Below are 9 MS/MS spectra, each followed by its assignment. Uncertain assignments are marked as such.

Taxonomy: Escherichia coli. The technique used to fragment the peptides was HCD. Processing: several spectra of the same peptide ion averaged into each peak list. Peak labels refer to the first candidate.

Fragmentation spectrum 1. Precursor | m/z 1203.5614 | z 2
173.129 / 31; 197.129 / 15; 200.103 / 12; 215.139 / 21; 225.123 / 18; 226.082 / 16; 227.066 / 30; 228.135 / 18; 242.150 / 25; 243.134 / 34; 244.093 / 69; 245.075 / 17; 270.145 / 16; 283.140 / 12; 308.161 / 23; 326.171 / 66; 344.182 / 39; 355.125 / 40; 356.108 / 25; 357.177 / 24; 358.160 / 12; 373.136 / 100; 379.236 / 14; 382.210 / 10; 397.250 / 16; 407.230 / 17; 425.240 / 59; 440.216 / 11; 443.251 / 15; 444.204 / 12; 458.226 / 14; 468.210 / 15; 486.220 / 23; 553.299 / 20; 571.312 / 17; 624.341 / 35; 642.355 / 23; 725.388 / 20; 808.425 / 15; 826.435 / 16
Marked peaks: 197.129 -> a2 | 225.123 -> b2 | 243.134 -> y2-18 | 308.161 -> b3-18 | 326.171 -> b3 | 355.125 -> internal QDE-18 | 357.177 -> internal IQD | 358.160 -> y3-18 | 373.136 -> internal QDE | 397.250 -> a4 | 407.230 -> b4-18 | 425.240 -> b4 | 444.204 -> internal SIQD | 486.220 -> y4-18 | 553.299 -> b5 | 624.341 -> b6 | 725.388 -> b7 | 808.425 -> b8-18 | 826.435 -> b8
Rank 1: E[Glu->pyro-Glu]LTVQATTGTNSDSDLSSIQDEI (fairly confident)

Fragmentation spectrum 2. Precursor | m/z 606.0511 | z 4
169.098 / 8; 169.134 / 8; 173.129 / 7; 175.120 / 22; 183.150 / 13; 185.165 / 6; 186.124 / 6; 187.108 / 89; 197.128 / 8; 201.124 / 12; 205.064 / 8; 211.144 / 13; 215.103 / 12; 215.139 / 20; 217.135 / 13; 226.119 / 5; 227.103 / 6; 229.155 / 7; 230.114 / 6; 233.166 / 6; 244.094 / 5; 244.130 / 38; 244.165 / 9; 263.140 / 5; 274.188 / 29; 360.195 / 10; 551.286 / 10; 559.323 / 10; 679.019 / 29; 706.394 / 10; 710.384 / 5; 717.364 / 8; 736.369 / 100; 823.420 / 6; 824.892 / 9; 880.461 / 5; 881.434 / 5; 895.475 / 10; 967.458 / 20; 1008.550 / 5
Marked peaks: 175.120 -> y1 | 187.108 -> a2 | 215.103 -> b2 | 244.130 -> a3 | 274.188 -> y2 | 551.286 -> y10^2+ | 559.323 -> y5 | 679.019 -> y17^3+ | 717.364 -> y18^3+ | 736.369 -> y19^3+ | 823.420 -> y14-17^2+
Rank 1: DVGDMQLYRIEVGRDDGVEVR (fairly confident)
Protein: ATP-dependent RNA helicase DeaD (deaD, P0A9P6) | Protein positions: 482-502

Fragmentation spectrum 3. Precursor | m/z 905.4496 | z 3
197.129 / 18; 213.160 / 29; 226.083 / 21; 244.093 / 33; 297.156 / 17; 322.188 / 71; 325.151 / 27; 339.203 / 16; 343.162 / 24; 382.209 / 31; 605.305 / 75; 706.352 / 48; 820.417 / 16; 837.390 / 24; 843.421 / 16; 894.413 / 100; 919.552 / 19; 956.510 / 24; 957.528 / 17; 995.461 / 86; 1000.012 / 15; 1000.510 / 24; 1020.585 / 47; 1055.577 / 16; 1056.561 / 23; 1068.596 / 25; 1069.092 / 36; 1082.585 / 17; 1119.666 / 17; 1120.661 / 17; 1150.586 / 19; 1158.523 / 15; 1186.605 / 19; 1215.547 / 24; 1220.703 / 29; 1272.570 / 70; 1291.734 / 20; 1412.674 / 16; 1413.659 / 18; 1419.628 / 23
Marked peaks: 226.083 -> b2-18 | 244.093 -> b2 | 325.151 -> b3-18 | 343.162 -> b3 | 820.417 -> y15^2+ | 1000.510 -> y18^2+ | 1186.605 -> y21^2+ | 1413.659 -> y13
Rank 1: ENVMQLFNVLLGDN[Deamidated]HGLDIDTLDK (tentative); ENVMQLFN[Deamidated]VLLGDNHGLDIDTLDK (doubtful)
The fragments leave the site open.

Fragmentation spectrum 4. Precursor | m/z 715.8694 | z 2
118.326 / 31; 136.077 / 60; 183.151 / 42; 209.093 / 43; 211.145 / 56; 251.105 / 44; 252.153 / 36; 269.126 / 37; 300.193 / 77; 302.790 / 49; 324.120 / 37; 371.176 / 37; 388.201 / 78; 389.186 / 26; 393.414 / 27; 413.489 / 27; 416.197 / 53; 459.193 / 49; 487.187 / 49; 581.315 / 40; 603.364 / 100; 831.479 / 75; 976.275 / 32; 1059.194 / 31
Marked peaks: 136.077 -> imm(Y) | 209.093 -> b2 | 324.120 -> b3 | 459.193 -> a4 | 487.187 -> b4 | 603.364 -> y5 | 831.479 -> y7
Rank 1: E[Glu->pyro-Glu]PDYLDIPAFLR (fairly confident)
Protein: Cell division protein FtsZ (ftsZ, P0A9A6) | Protein positions: 368-379

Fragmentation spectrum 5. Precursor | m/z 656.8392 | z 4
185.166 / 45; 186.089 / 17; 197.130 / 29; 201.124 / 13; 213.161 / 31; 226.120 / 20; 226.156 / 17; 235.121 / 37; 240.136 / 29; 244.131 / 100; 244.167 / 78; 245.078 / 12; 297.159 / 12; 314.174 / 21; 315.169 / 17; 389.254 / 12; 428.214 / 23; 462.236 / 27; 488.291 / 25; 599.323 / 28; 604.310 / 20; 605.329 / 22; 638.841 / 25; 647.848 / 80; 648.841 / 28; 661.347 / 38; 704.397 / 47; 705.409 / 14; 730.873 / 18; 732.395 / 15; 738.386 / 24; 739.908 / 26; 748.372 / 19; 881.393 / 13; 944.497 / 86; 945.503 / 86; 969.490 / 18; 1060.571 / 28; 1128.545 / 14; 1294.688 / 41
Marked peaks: 240.136 -> b2-18 | 244.131 -> y4-17^2+ | 389.254 -> y3 | 599.323 -> y10^2+ | 638.841 -> y11-18^2+ | 647.848 -> y11^2+ | 704.397 -> y12^2+ | 739.908 -> y13^2+ | 1060.571 -> y9 | 1128.545 -> b12-18 | 1294.688 -> y11
Rank 1: EKMGSTGIGN[Deamidated]GIAIPHGKLEEDTLR (fairly confident)
Protein: Nitrogen regulatory protein (ptsN, P69829) | Protein positions: 58-82

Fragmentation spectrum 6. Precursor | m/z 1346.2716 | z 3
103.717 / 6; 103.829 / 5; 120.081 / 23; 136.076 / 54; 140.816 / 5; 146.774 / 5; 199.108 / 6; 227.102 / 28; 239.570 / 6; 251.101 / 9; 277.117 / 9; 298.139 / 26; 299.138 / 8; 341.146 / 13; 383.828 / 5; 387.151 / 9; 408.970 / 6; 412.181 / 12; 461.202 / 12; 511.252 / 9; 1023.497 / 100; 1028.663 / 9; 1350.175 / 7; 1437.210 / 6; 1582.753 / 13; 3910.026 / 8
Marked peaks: 120.081 -> imm(F) | 136.076 -> imm(Y) | 199.108 -> internal PE-28 | 227.102 -> internal PE | 251.101 -> internal SY | 277.117 -> b2 | 298.139 -> internal PEA | 299.138 -> internal PEA iso1 | 341.146 -> internal PEN | 387.151 -> internal PSSD | 412.181 -> internal PENA | 461.202 -> internal PEAY | 511.252 -> internal PENAV | 1023.497 -> y9 | 1582.753 -> y14
Rank 1: EFFPENAVEYFVSYYDYYQPEAYVPSSDTFIEK (tentative)

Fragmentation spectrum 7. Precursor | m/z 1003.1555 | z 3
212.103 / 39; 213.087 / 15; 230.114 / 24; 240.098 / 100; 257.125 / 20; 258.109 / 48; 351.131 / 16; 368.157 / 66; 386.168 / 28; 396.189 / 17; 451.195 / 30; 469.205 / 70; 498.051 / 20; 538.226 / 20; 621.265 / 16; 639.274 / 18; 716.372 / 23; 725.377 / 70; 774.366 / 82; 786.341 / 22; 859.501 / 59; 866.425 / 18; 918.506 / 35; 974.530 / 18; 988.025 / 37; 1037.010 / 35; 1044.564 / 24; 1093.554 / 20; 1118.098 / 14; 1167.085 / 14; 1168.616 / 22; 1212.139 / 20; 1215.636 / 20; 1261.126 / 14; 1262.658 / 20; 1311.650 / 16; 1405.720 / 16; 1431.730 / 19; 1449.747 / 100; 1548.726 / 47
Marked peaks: 230.114 -> a2 | 240.098 -> b2-18 | 257.125 -> internal QQ | 258.109 -> b2 | 368.157 -> b3-18 | 386.168 -> b3 | 469.205 -> b4-18 | 725.377 -> y13-98^2+ | 774.366 -> y13^2+ | 859.501 -> y7 | 866.425 -> y15^2+ | 974.530 -> y8 | 988.025 -> y19-98^2+ | 1037.010 -> y19^2+ | 1044.564 -> y20-98^2+ | 1093.554 -> y20^2+ | 1118.098 -> y21-98^2+ | 1167.085 -> y21^2+ | 1168.616 -> y22-98^2+ | 1212.139 -> y23-98^2+ | 1215.636 -> y11-98 | 1261.126 -> y23^2+ | 1262.658 -> y24-98^2+ | 1311.650 -> y24^2+ | 1449.747 -> y13-98
Rank 1: EQQTSTFLGNGIAIPHGTT[Phospho]DTRDQVLK (tentative); EQQTSTFLGNGIAIPHGT[Phospho]TDTRDQVLK (doubtful)
The fragments leave the site open.
Protein: Multiphosphoryl transfer protein (fruB, P69811) | Protein positions: 47-73

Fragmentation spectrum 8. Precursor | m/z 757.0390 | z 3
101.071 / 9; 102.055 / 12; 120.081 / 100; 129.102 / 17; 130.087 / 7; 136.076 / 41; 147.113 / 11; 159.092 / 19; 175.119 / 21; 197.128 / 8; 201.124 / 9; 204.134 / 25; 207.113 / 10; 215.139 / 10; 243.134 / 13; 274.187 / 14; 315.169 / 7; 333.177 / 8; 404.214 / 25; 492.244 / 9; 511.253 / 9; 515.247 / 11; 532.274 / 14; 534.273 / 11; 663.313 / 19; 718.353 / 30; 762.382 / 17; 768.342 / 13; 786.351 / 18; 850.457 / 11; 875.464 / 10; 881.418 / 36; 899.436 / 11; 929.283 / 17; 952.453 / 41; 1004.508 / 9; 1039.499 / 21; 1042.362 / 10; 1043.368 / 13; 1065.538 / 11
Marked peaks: 101.071 -> imm(Q) | 102.055 -> a1 | 120.081 -> imm(F) | 129.102 -> y1-18 | 130.087 -> y1-17 | 136.076 -> imm(Y) | 147.113 -> y1 | 159.092 -> imm(W) | 197.128 -> internal PV | 201.124 -> internal VT | 204.134 -> y2 | 215.139 -> internal EL-28 | 243.134 -> internal EL | 315.169 -> y3-18 | 333.177 -> y3 | 404.214 -> y4 | 515.247 -> y5-17 | 532.274 -> y5 | 534.273 -> internal IAYW | 718.353 -> y6 | 768.342 -> b7-18 | 786.351 -> b7 | 881.418 -> y7 | 899.436 -> b8 | 952.453 -> y8 | 1039.499 -> b10-18 | 1065.538 -> y9
Rank 1: EPVTTEELASFIAYWQAEGK (confident)
Protein: Replication restart protein DnaT (dnaT, P0A8J2) | Protein positions: 114-133

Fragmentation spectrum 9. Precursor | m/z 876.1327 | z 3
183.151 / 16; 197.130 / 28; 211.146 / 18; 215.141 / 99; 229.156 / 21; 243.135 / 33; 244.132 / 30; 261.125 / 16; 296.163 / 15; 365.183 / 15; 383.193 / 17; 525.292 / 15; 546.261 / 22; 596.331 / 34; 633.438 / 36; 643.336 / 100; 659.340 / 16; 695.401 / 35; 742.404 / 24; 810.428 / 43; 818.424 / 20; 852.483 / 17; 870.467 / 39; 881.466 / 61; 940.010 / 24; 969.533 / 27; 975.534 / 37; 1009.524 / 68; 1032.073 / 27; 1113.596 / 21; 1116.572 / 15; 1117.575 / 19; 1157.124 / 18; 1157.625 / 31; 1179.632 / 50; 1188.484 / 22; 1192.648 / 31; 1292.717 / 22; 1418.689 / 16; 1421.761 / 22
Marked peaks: 215.141 -> a2 | 243.135 -> b2 | 296.163 -> b3-18 | 383.193 -> b4-18 | 525.292 -> y4 | 546.261 -> b5-18 | 596.331 -> y5 | 659.340 -> b6-18 | 695.401 -> y6 | 810.428 -> y7 | 870.467 -> parent-17^3+ | 881.466 -> y8 | 940.010 -> y17^2+ | 975.534 -> y18^2+ | 1009.524 -> y9 | 1032.073 -> y19^2+ | 1113.596 -> y20^2+ | 1157.124 -> y21^2+ | 1157.625 -> y21^2+ iso1 | 1179.632 -> y11 | 1192.648 -> y22^2+ | 1292.717 -> y12 | 1421.761 -> y13
Rank 1: EIASYLASELKELGIQADVANVHR (confident)
Protein: Protoporphyrinogen IX dehydrogenase [quinone] (hemG, P0ACB4) | Protein positions: 16-39